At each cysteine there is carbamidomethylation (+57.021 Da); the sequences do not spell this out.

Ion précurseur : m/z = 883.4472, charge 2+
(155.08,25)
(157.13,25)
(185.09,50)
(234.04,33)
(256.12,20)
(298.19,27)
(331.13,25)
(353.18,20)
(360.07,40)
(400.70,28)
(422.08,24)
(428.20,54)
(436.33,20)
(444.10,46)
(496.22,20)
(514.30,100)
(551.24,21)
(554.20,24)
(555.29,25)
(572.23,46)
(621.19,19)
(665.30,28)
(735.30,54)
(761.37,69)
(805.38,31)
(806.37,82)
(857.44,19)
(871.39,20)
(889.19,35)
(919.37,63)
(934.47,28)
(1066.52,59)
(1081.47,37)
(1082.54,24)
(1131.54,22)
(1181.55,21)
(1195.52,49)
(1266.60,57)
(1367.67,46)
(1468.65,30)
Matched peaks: 155.08 [y1]; 444.10 [y3]; 572.23 [y4]; 735.30 [y5]; 806.37 [y6]; 919.37 [y7]; 1066.52 [y8]; 1195.52 [y9]; 1266.60 [y10]; 1367.67 [y11]; 1468.65 [y12]; 185.09 [b2]; 298.19 [b3]; 554.20 [y4-H2O]; 555.29 [y4-NH3]; 157.13 [a2]
ID: LALTTAEFLAYQCEK(+8)
Assignment confidence: secure, 99%
Modified residues: a heavy SILAC label on K15 | Theoretical neutral mass: 1764.8848 Da | Explained intensity: 48% | Backbone bonds with an ion: 12 of 14 | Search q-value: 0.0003 | Order taken from the database: L1-A2, C13-E14

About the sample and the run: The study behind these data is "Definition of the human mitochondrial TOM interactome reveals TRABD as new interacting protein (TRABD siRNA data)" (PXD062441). Species: Homo sapiens. For digestion, trypsin was used. Instrument: Orbitrap Ascend (fragmentation by HCD). Fragment tolerance: 0.5 m/z.